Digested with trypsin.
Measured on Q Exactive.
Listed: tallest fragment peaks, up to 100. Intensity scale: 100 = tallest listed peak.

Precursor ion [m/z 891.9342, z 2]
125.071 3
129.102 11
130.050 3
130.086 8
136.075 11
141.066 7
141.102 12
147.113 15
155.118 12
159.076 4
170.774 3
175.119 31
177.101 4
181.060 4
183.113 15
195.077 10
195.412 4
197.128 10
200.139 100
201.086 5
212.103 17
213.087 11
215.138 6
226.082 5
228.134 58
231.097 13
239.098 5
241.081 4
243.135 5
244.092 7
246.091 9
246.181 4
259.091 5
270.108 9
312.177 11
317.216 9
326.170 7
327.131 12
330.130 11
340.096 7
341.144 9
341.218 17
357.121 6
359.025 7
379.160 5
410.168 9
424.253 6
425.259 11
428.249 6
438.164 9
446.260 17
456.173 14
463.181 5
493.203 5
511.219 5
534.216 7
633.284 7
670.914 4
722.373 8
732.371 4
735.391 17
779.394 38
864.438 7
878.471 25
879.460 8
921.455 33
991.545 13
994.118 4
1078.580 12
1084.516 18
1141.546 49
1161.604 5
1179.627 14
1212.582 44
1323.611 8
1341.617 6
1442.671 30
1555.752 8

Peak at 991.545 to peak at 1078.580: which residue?
Spacing 87.035 -> serine (S), residue mass 87.032.

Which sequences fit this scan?
AGTENMTSIVGFEEAVK, 0.99

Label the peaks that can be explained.
y7+ (779.394), y8+ (878.471), y4+ (446.260), b3-H2O+ (212.103), y1+ (147.113), y11+ (1179.627), b5-NH3+ (456.173), y9+ (991.545), y10+ (1078.580), internal EEA (330.130), y1-H2O+ (129.102), y3+ (317.216), b4-H2O+ (341.144), y6+ (722.373), y1-NH3+ (130.086), y4-H2O+ (428.249), y11-H2O+ (1161.604), internal GFEE (463.181), y2+ (246.181)
Likely co-fragmented peptide: NIITEAGYGEYFLHR [z=2] - y1+ (175.119), b2+ (228.134), y2+ (312.177), b3+ (341.218), y3+ (425.259), y5+ (735.391), y6+ (864.438), y7+ (921.455), y8+ (1084.516), y9+ (1141.546), y10+ (1212.582), y11+ (1341.617), y12+ (1442.671), y13+ (1555.752)